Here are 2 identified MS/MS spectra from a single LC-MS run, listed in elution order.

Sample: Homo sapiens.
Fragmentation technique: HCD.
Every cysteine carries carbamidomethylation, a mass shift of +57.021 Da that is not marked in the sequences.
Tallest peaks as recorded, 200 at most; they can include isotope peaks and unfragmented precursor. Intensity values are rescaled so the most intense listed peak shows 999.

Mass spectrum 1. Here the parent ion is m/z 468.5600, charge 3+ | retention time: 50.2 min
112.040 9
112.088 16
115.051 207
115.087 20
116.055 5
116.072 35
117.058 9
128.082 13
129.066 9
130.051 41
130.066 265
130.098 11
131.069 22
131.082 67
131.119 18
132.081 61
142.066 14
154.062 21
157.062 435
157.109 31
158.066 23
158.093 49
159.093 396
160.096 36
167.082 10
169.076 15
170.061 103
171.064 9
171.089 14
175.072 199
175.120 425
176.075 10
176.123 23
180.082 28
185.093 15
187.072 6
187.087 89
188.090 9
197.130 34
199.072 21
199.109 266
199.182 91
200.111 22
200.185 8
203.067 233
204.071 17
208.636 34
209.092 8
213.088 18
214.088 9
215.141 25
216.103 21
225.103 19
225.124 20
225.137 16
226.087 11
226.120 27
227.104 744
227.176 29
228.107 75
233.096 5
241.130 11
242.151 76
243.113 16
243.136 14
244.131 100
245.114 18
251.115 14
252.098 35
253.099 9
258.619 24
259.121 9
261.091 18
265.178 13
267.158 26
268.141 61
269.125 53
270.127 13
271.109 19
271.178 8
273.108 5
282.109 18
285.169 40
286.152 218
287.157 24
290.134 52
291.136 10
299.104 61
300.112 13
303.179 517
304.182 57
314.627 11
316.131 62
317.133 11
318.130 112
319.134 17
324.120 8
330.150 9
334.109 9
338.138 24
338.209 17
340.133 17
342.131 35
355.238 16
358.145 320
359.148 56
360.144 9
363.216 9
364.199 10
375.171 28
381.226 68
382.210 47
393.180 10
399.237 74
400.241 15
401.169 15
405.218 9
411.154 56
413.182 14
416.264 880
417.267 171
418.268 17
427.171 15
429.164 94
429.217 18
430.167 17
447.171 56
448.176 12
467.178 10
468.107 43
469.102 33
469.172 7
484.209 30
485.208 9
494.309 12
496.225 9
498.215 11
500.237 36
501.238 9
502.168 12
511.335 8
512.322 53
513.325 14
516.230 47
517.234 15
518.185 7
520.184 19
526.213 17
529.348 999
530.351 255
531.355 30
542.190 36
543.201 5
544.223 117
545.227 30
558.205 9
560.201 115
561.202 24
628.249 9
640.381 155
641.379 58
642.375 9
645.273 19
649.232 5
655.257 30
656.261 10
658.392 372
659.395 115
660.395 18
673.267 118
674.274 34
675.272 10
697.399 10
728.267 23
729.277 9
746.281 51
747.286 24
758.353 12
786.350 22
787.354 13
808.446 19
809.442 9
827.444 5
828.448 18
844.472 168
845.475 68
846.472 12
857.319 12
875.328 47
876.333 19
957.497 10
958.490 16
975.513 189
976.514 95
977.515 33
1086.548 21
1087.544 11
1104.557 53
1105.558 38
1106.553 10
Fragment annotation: y1 +R = 175.120, y2 +Q = 303.179, y3 +L = 416.264, y3++ = 208.636, y4 +L = 529.348, y4++ = 265.178, y5 +E = 658.392, y6 +W = 844.472, y7 +M = 975.513, y8 +E = 1104.557, b2 +SD = 203.067, b4 +PE = 429.164, b5 +M = 560.201, b6 +W = 746.281, b7 +E = 875.328, y1-H2O = 157.109, y1-NH3 = 158.093, y2-H2O = 285.169, y2-NH3 = 286.152, y3-NH3 = 399.237, y4-H2O = 511.335, y4-NH3 = 512.322, y5-H2O = 640.381, y6-NH3 = 827.444, y7-H2O = 957.497, y7-NH3 = 958.490, y8-H2O = 1086.548, b3-H2O = 282.109, b4-H2O = 411.154, b5-H2O = 542.190, b7-H2O = 857.319, a2 = 175.072, a4 = 401.169, int DP-CO = 185.093, int PE-CO = 199.109, int LL-CO = 199.182, int PE-H2O = 209.092, int DP = 213.088, int EL-CO = 215.141, int EL-H2O = 225.124, int PE = 227.104, int LL = 227.176, int EM-CO = 233.096, int LQ = 242.151, int EL = 243.136, int EM = 261.091, int MW-CO = 290.134, int WE = 316.131, int MW = 318.130, int DPE-H2O = 324.120, int PEM-H2O = 340.133, int DPE = 342.131, int LLQ = 355.238, int PEM = 358.145, int WEL = 429.217, int EMW = 447.171, int PEMW = 544.223, int PEMWE = 673.267, int PEMWEL = 786.350, immonium R-NH3 = 112.088, immonium W = 159.093, immonium W 13C = 160.096, a2 13C = 176.075, y1 13C = 176.123, int PE-CO 13C = 200.111, int LL-CO 13C = 200.185, b2 13C = 204.071, int PE 13C = 228.107, y2-NH3 13C = 287.157, int MW-CO 13C = 291.136, y2 13C = 304.182, int WE 13C = 317.133, int MW 13C = 319.134, int PEM 13C = 359.148, y3-NH3 13C = 400.241, y3 13C = 417.267, y3 13C2 = 418.268, b4 13C = 430.167, int EMW 13C = 448.176, y4-NH3 13C = 513.325, y4 13C = 530.351, y4 13C2 = 531.355, int PEMW 13C = 545.227, b5 13C = 561.202, y5-H2O 13C = 641.379, y5 13C = 659.395, y5 13C2 = 660.395, int PEMWE 13C = 674.274, int PEMWE 13C2 = 675.272, b6 13C = 747.286, int PEMWEL 13C = 787.354, y6 13C = 845.475, y6 13C2 = 846.472, b7 13C = 876.333, y7 13C = 976.514, y7 13C2 = 977.515, y8-H2O 13C = 1087.544, y8 13C = 1105.558, y8 13C2 = 1106.553
Top candidate: SDPEMWELLQR
Probability correct: 99%
Other contenders: nothing close
Precursor error: +2.2 ppm | Backbone bonds with an ion: 9 of 10 | Taxon: Homo sapiens

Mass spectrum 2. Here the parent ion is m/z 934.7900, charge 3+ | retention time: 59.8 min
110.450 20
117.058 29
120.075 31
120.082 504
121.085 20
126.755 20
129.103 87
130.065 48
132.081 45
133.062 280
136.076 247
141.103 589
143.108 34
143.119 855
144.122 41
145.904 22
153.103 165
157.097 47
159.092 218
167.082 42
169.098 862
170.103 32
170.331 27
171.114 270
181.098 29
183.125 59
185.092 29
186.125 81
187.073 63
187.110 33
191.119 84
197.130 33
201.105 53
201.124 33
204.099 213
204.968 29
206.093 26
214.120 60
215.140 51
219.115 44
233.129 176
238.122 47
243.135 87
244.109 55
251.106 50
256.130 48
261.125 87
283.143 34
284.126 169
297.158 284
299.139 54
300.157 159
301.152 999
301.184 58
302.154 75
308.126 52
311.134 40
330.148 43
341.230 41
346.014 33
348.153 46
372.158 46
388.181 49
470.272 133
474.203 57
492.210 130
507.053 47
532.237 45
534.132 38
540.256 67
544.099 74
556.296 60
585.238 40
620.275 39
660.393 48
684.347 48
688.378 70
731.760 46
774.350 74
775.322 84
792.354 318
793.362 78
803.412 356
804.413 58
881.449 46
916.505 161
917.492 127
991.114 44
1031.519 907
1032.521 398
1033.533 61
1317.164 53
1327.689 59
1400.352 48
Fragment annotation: y1 +N = 133.062, y2 +A = 204.099, y3 +P = 301.152, y4 +S = 388.181, y6 +SG = 532.237, y8 +PY = 792.354, b3 +RAL = 341.230, b4 +E = 470.272, b6 +AF = 688.378, b7 +D = 803.412, b8 +L = 916.505, b9 +D = 1031.519, b12 +PAQ = 1327.689, y2-NH3 = 187.073, y3-H2O = 283.143, y3-NH3 = 284.126, y8-H2O = 774.350, y8-NH3 = 775.322, int GV-CO = 129.103, int PA-CO = 141.103, int GV = 157.097, int SP-H2O = 167.082, int PA = 169.098, int SP = 185.092, int VN-CO = 186.125, int AF-CO = 191.119, int VN = 214.120, int LE-CO = 215.140, int AF = 219.115, int PY-CO = 233.129, int LE = 243.135, int WG = 244.109, int YS = 251.106, int SPA = 256.130, int PY = 261.125, int PAQ = 297.158, int YSG = 308.126, int PYSGS = 492.210, int PAQWG = 540.256, immonium F = 120.082, immonium Y = 136.076, immonium W = 159.092, immonium F 13C = 121.085, int PA 13C = 170.103, y3 13C = 302.154, y8 13C = 793.362, b7 13C = 804.413, b9 13C = 1032.521, b9 13C2 = 1033.533
Top candidate: RALEAFDLDPAQWGVNVQPYSGSPAN
Probability correct: 99%
Other contenders: nothing close
Precursor error: +2.6 ppm | Backbone bonds with an ion: 13 of 25 | Taxon: Homo sapiens